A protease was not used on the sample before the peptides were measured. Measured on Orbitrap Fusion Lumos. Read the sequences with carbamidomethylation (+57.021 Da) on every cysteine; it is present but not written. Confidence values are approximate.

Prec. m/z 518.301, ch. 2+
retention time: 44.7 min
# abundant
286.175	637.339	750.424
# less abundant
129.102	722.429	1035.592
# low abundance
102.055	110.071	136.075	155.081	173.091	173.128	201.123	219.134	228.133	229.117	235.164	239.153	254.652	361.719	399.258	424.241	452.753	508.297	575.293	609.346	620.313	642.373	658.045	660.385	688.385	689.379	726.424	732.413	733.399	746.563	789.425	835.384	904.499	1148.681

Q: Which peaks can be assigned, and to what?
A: y3 +PGI = 286.175, y4 +L = 399.258, b4 = 508.297, b4²⁺ = 254.652, b5 +E = 637.339, b6 +L = 750.424, b7²⁺ +P = 424.241, b8 +G = 904.499, b8²⁺ = 452.753, b5-NH3 = 620.313, b6-H2O = 732.413, b6-NH3 = 733.399, a5 = 609.346, a6 = 722.429, precursor = 1035.592, int. PG = 155.081, Imm-E = 102.055, Imm-H = 110.071

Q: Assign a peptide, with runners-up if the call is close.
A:
1. RLTHELPGI [98%]

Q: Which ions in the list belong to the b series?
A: b4, b5, b6, b7 and b8.

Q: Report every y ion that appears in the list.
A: y3 and y4.